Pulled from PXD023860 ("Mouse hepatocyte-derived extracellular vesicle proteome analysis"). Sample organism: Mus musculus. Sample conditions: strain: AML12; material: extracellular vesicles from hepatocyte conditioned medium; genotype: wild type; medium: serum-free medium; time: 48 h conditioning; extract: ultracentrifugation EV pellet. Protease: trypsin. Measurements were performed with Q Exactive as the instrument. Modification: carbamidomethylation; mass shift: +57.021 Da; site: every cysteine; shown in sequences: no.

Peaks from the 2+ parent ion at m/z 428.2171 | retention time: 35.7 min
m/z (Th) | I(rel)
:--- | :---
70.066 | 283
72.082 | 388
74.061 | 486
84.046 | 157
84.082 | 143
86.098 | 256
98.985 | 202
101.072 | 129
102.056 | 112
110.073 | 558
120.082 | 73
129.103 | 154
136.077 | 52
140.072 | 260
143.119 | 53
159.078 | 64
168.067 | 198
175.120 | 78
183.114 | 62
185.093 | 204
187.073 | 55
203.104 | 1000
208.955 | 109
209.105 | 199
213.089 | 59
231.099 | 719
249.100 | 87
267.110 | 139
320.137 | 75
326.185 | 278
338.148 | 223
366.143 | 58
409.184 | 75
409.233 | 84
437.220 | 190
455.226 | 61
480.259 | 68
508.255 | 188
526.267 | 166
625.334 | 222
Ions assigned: 326.19 y_3, 455.23 y_4, 526.27 y_5, 625.33 y_6, 231.10 b_2, 437.22 y_4-H2O, 508.26 y_5-H2O, 213.09 b_2-H2O, 74.06 a_1, 203.10 a_2, 209.11 internal-HA, 249.10 internal-EH-H2O, 267.11 internal-EH, 320.14 internal-AEH-H2O, 338.15 internal-AEH, 409.18 internal-AEHA, 72.08 immonium V, 84.05 immonium E-H2O, 102.06 immonium E, 110.07 immonium H
Possible identities:
1) TEVAEHAV (confident)
Mods: none
Calculated monoisotopic mass: 854.4134 Da
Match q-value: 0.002
Protein's organism: Mus musculus
Cleavage: one end was not made by the enzyme
Residues the ladder does not order: T1-E2, H6-V8